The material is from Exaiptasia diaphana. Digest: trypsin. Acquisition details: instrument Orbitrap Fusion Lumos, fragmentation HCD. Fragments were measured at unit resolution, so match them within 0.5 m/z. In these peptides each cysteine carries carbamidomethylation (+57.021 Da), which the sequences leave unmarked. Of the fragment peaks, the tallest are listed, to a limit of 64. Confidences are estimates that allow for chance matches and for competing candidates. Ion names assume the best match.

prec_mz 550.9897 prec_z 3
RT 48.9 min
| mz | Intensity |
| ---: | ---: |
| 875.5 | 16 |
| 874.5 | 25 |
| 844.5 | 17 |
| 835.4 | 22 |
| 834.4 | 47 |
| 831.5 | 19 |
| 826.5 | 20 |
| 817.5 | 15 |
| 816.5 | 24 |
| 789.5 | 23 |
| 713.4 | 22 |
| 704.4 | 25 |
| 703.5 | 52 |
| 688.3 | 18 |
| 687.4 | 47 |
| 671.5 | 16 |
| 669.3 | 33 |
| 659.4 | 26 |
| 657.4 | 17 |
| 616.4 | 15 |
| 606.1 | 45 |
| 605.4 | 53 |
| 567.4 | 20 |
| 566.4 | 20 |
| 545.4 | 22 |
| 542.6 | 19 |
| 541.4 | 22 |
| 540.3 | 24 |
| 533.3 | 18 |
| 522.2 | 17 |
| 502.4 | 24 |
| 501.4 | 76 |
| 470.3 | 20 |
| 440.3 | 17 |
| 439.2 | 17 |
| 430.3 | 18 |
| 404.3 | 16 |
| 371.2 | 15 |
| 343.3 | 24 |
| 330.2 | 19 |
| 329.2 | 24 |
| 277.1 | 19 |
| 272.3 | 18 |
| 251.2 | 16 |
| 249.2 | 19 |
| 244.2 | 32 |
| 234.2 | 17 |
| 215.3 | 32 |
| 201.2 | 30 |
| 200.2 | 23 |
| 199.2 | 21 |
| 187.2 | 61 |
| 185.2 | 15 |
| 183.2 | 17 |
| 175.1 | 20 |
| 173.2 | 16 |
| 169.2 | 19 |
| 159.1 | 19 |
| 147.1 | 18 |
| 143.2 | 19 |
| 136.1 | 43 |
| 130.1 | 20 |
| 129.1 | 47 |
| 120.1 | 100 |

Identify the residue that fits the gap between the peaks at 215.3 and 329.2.
They sit 113.9 apart, and that matches asparagine (N) (residue mass 114.0).

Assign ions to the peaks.
175.1,y1+
430.3,y4+
657.4,y6+
605.4,y11++
215.3,b2+
329.2,b3+
540.3,y5-H2O+
187.2,a2+

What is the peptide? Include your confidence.
TINIPLNDIVKPGTR
Est. probability: 98%